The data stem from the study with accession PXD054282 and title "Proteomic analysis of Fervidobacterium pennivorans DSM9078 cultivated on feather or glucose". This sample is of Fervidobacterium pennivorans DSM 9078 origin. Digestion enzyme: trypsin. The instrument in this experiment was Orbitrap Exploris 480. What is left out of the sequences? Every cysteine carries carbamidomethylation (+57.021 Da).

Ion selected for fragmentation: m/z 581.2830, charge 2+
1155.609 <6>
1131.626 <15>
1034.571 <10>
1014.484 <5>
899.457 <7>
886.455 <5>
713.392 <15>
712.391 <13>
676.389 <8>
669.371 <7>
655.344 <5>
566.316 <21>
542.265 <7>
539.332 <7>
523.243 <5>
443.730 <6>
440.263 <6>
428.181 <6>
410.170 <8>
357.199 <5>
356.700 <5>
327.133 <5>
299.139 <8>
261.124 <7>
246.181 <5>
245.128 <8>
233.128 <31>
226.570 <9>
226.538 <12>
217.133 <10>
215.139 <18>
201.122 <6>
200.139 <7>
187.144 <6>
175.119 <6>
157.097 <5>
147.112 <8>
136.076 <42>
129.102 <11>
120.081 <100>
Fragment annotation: 175.119 (y1); 669.371 (y5); 899.457 (y7); 1014.484 (y8); 120.081 (immonium F)
Best candidate: FDTEFSFIR
How sure: confident
Lower-ranked matches: none found
Theoretical neutral mass: 1160.5502 Da
Explained intensity: 26%
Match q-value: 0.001
Protein's organism: Fervidobacterium pennivorans